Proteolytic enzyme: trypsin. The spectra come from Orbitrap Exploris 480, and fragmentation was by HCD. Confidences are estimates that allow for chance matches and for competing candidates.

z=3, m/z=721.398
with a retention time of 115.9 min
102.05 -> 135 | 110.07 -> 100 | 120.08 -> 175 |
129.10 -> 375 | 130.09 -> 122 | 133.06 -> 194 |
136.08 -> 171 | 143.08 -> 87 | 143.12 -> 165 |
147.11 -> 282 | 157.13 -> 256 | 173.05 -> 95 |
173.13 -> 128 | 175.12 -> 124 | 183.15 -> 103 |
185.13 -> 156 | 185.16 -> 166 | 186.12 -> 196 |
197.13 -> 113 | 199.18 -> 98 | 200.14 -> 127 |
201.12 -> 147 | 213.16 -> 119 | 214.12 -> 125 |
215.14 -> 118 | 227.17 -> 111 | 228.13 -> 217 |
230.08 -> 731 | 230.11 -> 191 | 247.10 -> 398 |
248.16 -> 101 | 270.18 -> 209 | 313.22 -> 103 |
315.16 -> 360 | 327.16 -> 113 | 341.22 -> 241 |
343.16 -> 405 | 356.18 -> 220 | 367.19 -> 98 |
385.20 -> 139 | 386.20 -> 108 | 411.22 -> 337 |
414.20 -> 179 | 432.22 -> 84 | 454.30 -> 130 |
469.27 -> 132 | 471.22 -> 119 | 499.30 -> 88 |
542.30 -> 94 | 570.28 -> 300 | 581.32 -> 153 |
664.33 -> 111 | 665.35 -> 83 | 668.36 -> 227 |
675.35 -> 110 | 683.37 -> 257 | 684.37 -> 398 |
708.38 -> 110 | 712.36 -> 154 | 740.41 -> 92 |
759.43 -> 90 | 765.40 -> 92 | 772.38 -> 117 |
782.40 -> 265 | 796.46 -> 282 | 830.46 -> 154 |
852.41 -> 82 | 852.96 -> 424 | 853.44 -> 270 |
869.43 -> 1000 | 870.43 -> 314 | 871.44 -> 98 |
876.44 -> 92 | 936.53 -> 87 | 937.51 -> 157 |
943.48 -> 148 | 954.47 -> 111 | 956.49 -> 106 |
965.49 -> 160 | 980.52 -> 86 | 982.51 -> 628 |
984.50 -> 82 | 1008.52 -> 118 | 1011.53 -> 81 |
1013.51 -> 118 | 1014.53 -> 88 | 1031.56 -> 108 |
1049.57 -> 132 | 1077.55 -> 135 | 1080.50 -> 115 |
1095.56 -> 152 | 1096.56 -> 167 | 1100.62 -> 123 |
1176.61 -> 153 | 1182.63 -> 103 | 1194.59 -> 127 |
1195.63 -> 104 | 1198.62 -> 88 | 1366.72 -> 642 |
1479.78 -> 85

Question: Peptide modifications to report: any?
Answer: No, none.

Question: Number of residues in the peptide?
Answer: Number of residues: 22.

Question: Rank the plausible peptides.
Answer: DGGIAGVILPSSILSNSGIYTK (prob. 0.99)

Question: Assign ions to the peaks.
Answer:
129.10  y1-H2O
130.09  y1-NH3
136.08  Y immonium
147.11  y1
173.05  b2
228.13  internal-GGI
230.08  b3
248.16  y2
270.18  internal-GVI
315.16  a4
343.16  b4
385.20  internal-LPSS
386.20  a5
411.22  y3
414.20  b5
471.22  b6
570.28  b7
581.32  y5
668.36  y6
675.35  y13-NH3(2+)
683.37  b8
740.41  y14(2+)
782.40  y7
796.46  b9
852.41  y8-NH3
869.43  y8
965.49  y9-NH3
982.51  y9
1049.57  b12-H2O
1182.63  y11
1366.72  y13
1479.78  y14

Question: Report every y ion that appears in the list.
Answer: y1, y2, y3, y5, y6, y7, y8, y9, y11, y13 and y14.

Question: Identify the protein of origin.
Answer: site-specific DNA-methyltransferase (adenine-specific) (GKD59_09700, A0A6I2MVL8, Parabacteroides distasonis), residues 604 to 625.